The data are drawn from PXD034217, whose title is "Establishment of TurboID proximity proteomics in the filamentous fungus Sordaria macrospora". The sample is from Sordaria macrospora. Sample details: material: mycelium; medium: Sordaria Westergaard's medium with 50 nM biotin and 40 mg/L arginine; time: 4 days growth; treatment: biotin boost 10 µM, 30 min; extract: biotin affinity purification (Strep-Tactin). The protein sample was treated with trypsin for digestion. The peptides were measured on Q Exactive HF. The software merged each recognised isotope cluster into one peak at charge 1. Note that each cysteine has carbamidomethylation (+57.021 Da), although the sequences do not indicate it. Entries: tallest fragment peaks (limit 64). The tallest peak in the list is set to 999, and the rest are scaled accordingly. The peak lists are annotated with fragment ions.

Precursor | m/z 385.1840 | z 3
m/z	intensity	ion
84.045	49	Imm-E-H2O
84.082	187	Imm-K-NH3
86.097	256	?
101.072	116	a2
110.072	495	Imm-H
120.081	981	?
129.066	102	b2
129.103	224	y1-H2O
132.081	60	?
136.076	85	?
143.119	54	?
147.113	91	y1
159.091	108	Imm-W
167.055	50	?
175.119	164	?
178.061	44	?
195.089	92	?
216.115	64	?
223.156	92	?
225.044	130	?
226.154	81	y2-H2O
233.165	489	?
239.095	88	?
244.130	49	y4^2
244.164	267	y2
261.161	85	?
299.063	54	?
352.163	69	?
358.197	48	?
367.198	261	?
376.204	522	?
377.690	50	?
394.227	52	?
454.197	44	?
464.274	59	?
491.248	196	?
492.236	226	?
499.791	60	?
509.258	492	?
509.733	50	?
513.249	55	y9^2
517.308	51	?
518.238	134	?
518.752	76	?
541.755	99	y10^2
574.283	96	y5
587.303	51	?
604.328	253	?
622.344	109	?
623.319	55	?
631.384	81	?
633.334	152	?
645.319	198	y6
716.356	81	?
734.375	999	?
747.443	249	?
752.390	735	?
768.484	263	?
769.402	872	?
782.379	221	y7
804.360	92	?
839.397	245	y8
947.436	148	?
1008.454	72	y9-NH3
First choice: AGWGHASENPK
Chance of being right: 0.99
Alternatives: nothing close
Modifications: none; Elemental formula: C50H72N16O16; Calculated monoisotopic mass: 1152.5312 Da; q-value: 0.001; Protein's organism: Sordaria macrospora; Peptide ends: one end was not made by the enzyme; Stretches of unproven order: E8-N9